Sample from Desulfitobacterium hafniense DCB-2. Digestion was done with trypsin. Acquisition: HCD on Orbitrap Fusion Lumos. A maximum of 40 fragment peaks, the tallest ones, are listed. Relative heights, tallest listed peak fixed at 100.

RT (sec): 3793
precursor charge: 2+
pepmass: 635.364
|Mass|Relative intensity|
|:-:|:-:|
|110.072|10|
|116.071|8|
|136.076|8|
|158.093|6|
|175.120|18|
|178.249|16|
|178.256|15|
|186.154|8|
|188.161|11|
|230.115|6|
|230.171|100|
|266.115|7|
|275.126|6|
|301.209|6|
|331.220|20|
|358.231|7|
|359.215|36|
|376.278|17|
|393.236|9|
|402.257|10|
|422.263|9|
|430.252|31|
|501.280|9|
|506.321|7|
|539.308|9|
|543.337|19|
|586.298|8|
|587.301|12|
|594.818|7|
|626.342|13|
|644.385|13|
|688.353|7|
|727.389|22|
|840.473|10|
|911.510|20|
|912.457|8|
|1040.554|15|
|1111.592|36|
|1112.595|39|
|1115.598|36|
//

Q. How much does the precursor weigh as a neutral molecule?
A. By the relation M = (m/z − 1.00728) × 2, M is 1268.713 Da.

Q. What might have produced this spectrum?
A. [+229.1629]-EALTSM[+31.9898]K[+229.1629] [90%]

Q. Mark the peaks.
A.
  376.278 y1
  539.308 y2
  626.342 y3
  727.389 y4
  840.473 y5
  911.510 y6
  359.215 b1
  430.252 b2
  543.337 b3
  644.385 b4
  331.220 a1
  402.257 a2
  230.171 intact tag

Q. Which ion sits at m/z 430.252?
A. m/z 430.252 = b2; the first 2 residues (EA), charge 1+.

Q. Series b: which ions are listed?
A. b1, b2, b3 and b4.

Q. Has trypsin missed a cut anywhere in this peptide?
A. No missed cleavages.